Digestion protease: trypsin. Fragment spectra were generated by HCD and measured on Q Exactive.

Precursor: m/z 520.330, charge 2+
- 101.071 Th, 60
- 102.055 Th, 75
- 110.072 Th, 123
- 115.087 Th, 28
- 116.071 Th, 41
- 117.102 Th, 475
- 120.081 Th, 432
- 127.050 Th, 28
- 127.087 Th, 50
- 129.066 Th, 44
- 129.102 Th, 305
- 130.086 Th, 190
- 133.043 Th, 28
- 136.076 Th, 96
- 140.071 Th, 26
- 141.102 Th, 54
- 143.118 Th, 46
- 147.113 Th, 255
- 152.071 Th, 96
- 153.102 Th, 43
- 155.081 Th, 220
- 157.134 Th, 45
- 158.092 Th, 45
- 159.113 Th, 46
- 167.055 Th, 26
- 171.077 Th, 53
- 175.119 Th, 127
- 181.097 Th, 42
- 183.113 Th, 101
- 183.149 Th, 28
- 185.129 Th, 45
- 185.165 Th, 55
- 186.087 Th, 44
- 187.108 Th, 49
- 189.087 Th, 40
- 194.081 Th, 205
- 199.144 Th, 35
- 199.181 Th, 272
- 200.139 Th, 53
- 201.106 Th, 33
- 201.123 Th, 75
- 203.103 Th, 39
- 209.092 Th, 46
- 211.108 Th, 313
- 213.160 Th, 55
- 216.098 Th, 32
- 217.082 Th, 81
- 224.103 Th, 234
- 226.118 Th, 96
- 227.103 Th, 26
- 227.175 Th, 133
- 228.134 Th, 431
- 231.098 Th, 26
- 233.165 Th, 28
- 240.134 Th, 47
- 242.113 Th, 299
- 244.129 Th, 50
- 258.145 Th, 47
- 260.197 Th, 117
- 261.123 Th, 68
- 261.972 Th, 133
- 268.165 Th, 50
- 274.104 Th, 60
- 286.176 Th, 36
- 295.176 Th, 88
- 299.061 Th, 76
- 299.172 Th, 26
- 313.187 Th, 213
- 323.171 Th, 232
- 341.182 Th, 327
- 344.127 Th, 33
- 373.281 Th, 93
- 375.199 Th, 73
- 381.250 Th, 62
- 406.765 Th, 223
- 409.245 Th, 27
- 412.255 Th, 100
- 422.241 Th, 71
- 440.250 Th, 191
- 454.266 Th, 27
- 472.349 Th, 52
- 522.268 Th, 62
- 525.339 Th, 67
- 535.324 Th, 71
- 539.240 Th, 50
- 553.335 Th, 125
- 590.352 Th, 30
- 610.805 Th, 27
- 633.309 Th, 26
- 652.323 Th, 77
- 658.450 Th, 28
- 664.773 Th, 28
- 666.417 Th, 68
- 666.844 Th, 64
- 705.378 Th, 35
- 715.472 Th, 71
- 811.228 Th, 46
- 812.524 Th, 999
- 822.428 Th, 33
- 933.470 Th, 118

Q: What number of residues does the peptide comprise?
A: Number of residues: 10.

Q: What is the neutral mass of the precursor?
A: Computed: 1038.645 Da. Method: (m/z − 1.00728) × 2.

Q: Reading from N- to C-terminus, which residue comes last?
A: Lysine, symbol K.

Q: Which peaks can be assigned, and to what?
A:
ion	m/z
y1 +K	147.113
y2 +L	260.197
y3 +L	373.281
y4 +V	472.349
y6 +SV	658.450
y7 +G	715.472
y8 +P	812.524
y8^2+	406.765
b2 +VQ	228.134
y1-H2O	129.102
y1-NH3	130.086
b2-NH3	211.108
a2	200.139
PGS-H2O internal	224.103
GSV-H2O internal	226.118
PGS internal	242.113
GSV internal	244.129
SVV-H2O internal	268.165
SVV internal	286.176
PGSV internal	341.182
PGSVV internal	440.250
PGSVVL internal	553.335
imm. Q	101.071

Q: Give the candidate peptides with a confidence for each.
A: VQPGSVVLLK - 0.99
Probable second peptide in the scan: ILIANTPMDTDKVK/3 at m/z 520.29, with b2 227.175, b5 525.339, y5 590.352, y6 705.378, y8 933.470